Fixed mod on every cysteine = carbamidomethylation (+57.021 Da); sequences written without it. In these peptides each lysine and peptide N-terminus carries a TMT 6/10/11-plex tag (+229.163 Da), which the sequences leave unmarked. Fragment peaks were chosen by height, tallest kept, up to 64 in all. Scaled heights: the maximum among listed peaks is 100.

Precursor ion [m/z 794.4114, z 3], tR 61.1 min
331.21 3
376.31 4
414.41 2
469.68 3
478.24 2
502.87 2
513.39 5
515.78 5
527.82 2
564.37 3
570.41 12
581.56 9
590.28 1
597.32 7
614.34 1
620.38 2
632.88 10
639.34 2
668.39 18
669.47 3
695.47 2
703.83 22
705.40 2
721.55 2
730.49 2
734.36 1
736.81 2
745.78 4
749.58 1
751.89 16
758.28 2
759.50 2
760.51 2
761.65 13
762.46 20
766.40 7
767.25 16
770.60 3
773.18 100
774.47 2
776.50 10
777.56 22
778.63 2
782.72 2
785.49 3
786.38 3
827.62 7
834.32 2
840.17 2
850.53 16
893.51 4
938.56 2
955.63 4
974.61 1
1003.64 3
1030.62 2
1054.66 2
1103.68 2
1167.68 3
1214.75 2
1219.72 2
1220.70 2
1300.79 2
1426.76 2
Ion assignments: 376.31: y1 | 513.39: y2 | 570.41: y3 | 770.60: y5 | 827.62: y6 | 955.63: y7 | 1054.66: y8 | 1214.75: y9 | 766.40: y12²⁺ | 850.53: b5 | 1167.68: b8 | 1426.76: b10 | 1003.64: b16²⁺ | 938.56: y7-NH3
Peptide call: NM(ox)VIM(ox)PGYCVQGTVGHK - 99%
Calculated monoisotopic mass: 2380.2107 Da
Precursor error: +0.7 ppm
Residues whose order the peaks leave open: N1-M5, P6-Y8, T13-V14

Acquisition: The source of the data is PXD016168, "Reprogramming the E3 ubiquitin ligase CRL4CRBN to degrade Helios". Origin (species): Homo sapiens. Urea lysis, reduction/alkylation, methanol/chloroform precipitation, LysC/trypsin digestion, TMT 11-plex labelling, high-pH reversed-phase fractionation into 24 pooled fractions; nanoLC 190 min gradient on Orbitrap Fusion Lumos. Digestion: trypsin. These are CID spectra acquired on Orbitrap Fusion Lumos. Expect fragment mass errors of up to 0.5 m/z.